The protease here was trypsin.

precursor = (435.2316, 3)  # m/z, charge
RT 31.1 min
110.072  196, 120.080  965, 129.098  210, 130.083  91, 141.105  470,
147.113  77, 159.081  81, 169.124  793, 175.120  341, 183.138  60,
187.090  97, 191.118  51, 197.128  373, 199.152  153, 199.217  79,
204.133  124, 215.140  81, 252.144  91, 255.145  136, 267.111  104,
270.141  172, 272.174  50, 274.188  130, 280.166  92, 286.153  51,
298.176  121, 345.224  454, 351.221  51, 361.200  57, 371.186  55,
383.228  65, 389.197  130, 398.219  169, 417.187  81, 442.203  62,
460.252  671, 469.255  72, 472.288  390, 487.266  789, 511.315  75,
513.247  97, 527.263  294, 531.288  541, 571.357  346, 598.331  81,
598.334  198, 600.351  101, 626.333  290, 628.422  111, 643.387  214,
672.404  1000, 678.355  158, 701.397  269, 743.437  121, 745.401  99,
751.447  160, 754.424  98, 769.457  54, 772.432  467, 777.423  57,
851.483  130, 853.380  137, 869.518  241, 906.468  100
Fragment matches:
  175.120 y1+ +R
  274.188 y2+ +V
  345.224 y3+ +A
  460.252 y4+ +D
  531.288 y5+ +A
  678.355 y6+ +F
  777.423 y7+ +V
  906.468 y8+ +E
  398.219 b3+ +LFH
  527.263 b4+ +E
  626.333 b5+ +V
  598.334 a5+
  513.247 internal FHEV
  110.072 imm. H
  120.080 imm. F
Interpretation: LFHEVFADAVR (prob. 99%)
Modifications: none | Chemical formula: C61H90N16O16 | Mass error: +0.7 ppm | Intensity explained: 34% | Backbone bonds with an ion: 8 of 10 | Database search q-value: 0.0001 | Precursor neutral mass: 1302.673 Da | Order not shown by the fragments: L1-H3